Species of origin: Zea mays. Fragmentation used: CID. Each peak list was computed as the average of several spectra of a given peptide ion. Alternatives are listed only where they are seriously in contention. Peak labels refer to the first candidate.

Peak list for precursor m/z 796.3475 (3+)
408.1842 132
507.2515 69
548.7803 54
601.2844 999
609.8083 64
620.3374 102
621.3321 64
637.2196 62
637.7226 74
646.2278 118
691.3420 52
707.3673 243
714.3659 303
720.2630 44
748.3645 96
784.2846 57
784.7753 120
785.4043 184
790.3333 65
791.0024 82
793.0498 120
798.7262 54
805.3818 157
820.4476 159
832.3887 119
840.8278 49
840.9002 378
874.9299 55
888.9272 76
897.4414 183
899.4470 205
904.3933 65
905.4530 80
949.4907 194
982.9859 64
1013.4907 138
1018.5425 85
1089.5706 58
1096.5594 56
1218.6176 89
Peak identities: {"y3": 408.18, "y4": 507.25, "y5": 620.34, "y6": 707.37, "y7": 820.45, "y8": 949.49, "y9": 1096.56, "y9 2+": 548.78, "b11 2+": 646.23, "b13 2+": 784.28, "b14 2+": 840.83, "b11-H2O 2+": 637.22, "b11-NH3 2+": 637.72, "prec-H2O 3+": 790.33, "y5 isotope": 621.33}
Candidate: EC(+57.02)HTFDQDGNSFELSLVTC(+57.02)K
Confidence: strong, 90%
Modifications: carbamidomethylation on C2 and carbamidomethylation on C19